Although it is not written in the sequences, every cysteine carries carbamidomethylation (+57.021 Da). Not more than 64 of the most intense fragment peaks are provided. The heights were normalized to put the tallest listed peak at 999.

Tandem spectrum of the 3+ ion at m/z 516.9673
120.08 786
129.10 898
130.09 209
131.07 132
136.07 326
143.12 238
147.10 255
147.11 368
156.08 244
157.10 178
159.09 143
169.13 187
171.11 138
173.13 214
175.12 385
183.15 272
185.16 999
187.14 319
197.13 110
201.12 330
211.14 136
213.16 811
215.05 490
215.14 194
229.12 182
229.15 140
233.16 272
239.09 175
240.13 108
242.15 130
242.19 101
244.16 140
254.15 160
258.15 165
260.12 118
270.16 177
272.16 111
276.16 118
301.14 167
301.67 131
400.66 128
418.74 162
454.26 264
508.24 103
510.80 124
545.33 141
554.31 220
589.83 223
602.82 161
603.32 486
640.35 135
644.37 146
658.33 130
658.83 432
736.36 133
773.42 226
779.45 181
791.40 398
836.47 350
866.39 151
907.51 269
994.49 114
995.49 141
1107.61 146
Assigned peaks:
y1: 175.12
y5: 545.33
y7: 779.45
y8: 836.47
y8++: 418.74
y9: 907.51
y9++: 454.26
y10++: 510.80
y11: 1107.61
y11++: 554.31
y12++: 589.83
y13++: 640.35
b2: 157.10
a2: 129.10
a3: 242.19
LAG internal: 242.15
GLT-H2O internal: 254.15
TAS internal: 260.12
GLT internal: 272.16
Likeliest peptide: VGLTASLAGPHSILGR
Reliability: high
Not ruled out: none in contention
PTMs: none
Monoisotopic mass: 1547.8784 Da
Precursor error: +1.1 ppm
Intensity explained: 27%
Backbone bonds with an ion: 10 of 15
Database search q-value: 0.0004
From protein: Superoxide dismutase [Cu-Zn] (Sod3, Q64466)
Position in protein: 175-190
Order not shown by the fragments: V1-G2, P10-H11, S12-G15

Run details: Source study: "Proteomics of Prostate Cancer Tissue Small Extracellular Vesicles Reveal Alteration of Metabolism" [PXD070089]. Sample source (organism): Mus musculus. Recorded for this sample: material: prostate tissue small extracellular vesicles; extract: ultracentrifugation with iodixanol density cushion. Digestion of the proteins employed trypsin. Spectra were acquired by HCD fragmentation; the instrument was Q Exactive HF.